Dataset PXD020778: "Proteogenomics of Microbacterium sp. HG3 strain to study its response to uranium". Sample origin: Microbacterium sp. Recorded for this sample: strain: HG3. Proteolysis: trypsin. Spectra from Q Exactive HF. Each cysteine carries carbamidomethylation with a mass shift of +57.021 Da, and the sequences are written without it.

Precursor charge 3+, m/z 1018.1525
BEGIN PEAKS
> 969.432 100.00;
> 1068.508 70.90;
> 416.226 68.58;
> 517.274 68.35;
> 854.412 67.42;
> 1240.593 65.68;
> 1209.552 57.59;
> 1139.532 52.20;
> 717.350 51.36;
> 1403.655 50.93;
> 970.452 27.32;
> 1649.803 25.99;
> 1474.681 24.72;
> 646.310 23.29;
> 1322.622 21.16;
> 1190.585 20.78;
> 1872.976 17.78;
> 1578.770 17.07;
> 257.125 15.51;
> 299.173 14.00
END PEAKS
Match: AREWSEYSTVINAAAYTAVDHAETPSGR - probable
Elemental formula: C132H198N38O46; Explained intensity: 92%; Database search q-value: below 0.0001; Residues whose order the peaks leave open: A1-V10, N12-A14, P25-R28
Assignments:
BEGIN PEAKS
> 969.432 100.00 y9;
> 1068.508 70.90 y10;
> 416.226 68.58 y4;
> 517.274 68.35 y5;
> 854.412 67.42 y8;
> 1240.593 65.68 y12;
> 1209.552 57.59 b10;
> 1139.532 52.20 y11;
> 717.350 51.36 y7;
> 1403.655 50.93 y13;
> 970.452 27.32 unassigned;
> 1649.803 25.99 b15;
> 1474.681 24.72 y14;
> 646.310 23.29 y6;
> 1322.622 21.16 b11;
> 1190.585 20.78 unassigned;
> 1872.976 17.78 unassigned;
> 1578.770 17.07 b14;
> 257.125 15.51 internal NAA;
> 299.173 14.00 internal INA
END PEAKS